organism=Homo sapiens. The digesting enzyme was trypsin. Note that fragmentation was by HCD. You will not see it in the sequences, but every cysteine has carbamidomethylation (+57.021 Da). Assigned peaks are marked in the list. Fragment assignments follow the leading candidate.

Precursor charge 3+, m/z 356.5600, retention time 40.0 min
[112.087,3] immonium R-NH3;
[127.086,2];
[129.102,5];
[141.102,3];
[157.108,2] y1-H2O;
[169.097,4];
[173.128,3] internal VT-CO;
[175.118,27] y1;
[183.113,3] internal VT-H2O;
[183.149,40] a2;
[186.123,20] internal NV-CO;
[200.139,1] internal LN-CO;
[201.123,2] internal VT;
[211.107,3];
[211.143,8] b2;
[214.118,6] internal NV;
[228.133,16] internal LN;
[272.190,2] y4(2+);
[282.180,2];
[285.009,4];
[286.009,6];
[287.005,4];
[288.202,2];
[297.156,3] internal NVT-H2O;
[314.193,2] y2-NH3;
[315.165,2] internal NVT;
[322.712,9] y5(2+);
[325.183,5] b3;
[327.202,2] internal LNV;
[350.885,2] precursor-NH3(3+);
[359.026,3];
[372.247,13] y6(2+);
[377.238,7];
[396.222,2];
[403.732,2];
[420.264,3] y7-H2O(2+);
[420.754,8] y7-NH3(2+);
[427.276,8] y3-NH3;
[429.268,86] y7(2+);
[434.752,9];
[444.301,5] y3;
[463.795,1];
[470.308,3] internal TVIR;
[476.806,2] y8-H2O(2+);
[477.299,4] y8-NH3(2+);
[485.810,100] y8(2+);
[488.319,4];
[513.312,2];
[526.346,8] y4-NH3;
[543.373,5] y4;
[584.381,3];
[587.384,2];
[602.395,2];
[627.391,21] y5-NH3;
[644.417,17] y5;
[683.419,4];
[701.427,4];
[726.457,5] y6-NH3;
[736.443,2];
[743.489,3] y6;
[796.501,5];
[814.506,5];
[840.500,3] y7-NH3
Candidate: PLNVTVIRR (confidence 0.99)
Formula: C47H86N16O12
Calculated monoisotopic mass: 1066.6611 Da
Precursor mass error: -2.8 ppm
Share of listed intensity explained: 83%
Protein: 26S proteasome non-ATPase regulatory subunit 9 (PSMD9, O00233)
Residues: 187-195
Measured neutral mass: 1066.658 Da
Residues whose order the peaks leave open: I7-R8